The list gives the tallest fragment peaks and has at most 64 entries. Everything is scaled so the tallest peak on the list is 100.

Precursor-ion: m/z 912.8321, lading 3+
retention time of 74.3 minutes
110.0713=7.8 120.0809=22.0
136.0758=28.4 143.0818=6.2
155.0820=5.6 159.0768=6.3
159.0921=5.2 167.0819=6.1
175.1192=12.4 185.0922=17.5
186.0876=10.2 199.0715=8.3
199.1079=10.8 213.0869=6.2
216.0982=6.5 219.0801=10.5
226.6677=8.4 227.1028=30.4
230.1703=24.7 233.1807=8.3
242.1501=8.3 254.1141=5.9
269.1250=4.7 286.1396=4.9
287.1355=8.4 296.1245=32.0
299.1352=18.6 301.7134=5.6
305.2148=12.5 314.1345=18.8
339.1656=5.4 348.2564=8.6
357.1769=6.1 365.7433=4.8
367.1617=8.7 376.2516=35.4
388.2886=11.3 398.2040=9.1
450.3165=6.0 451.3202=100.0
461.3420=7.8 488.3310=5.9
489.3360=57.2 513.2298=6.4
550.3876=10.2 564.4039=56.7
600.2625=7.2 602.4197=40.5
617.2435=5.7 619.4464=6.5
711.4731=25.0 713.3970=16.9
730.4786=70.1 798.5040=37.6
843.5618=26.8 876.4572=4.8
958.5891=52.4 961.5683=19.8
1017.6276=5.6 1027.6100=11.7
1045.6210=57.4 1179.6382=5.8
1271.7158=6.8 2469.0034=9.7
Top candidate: [TMTpro]-AILQLDSPESAQSMYSFLK[TMTpro] (confidence 0.99)
Chemical formula: C111[13C]14H200N24[15N]4O37S | Bonds covered: 14 of 18 | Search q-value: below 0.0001 | Observed mass: 2735.474 Da | Stretches of unproven order: P8-E9, S10-Q12, S13-M14
Annotated peaks: immonium F 120.0809 | immonium Y 136.0758 | int SA 159.0768 | int SP-H2O 167.0819 | int SP 185.0922 | int PE-CO 199.1079 | int QS 216.0982 | int SM 219.0801 | int PE 227.1028 | int LQ 242.1501 | int SAQ-H2O 269.1250 | int SAQ 287.1355 | int SPE-H2O 296.1245 | intact tag 305.2148 | int SPE 314.1345 | a1 348.2564 | int QLD 357.1769 | b1 376.2516 | y1 451.3202 | a2 461.3420 | b2 489.3360 | int PESAQ 513.2298 | y2 564.4039 | int PESAQS 600.2625 | b3 602.4197 | y3 711.4731 | b4 730.4786 | y4 798.5040 | b5 843.5618 | b6 958.5891 | y5 961.5683 | a7 1017.6276 | b7-H2O 1027.6100 | b7 1045.6210 | y7 1179.6382 | b9 1271.7158

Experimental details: The biological source of the sample is Homo sapiens. LNCaP nuclear lysates treated with RNA ligands; SPROX, TPP or triple helix pulldown; iFASP digestion, TMT 16-plex labelling, offline C18 cleanup; LC-MS/MS on Orbitrap Exploris 480. Sample details: strain: LNCaP; material: nuclear lysate. Protein cleavage by trypsin. For these measurements the instrument was Orbitrap Exploris 480 and fragmentation was done by HCD.